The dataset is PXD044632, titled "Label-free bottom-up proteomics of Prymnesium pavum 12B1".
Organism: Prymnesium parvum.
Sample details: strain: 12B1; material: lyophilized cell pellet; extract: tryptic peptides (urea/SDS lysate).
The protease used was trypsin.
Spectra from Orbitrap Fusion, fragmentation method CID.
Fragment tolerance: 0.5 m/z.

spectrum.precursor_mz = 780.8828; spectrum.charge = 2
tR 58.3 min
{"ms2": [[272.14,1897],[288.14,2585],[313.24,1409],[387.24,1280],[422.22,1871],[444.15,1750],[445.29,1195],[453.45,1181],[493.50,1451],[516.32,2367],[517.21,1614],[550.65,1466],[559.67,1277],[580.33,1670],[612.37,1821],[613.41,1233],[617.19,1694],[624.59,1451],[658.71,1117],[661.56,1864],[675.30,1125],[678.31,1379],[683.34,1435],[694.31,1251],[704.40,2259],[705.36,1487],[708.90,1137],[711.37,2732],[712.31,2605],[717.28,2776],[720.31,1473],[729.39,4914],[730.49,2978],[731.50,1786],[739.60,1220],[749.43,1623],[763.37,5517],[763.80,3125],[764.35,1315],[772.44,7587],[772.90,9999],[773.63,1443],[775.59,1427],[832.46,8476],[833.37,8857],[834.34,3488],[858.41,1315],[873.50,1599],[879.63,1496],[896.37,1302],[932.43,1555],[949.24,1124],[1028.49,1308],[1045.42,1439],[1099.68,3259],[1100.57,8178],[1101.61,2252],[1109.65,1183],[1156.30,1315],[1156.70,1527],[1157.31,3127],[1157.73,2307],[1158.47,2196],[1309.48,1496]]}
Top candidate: FASVGPAVGASTPEDR - near certain, 99%
Mods: none
Molecular formula: C67H105N19O24
Error: -4.4 ppm
Explained intensity: 22%
Cleavages seen: 5 of 15
Protein's organism: Prymnesium parvum
Measured neutral mass: 1559.751 Da
Stretches of unproven order: F1-V4, P6-V8, G9-A10, S11-T12, P13-R16
Assigned peaks: 288.14 (b_3-18); 387.24 (b_4-18); 516.32 (y_4); 612.37 (b_7-18); 704.40 (y_6); 711.37 (b_8-18); 729.39 (b_8); 730.49 (b_8 iso1); 832.46 (y_8); 1099.68 (y_11); 1156.70 (y_12)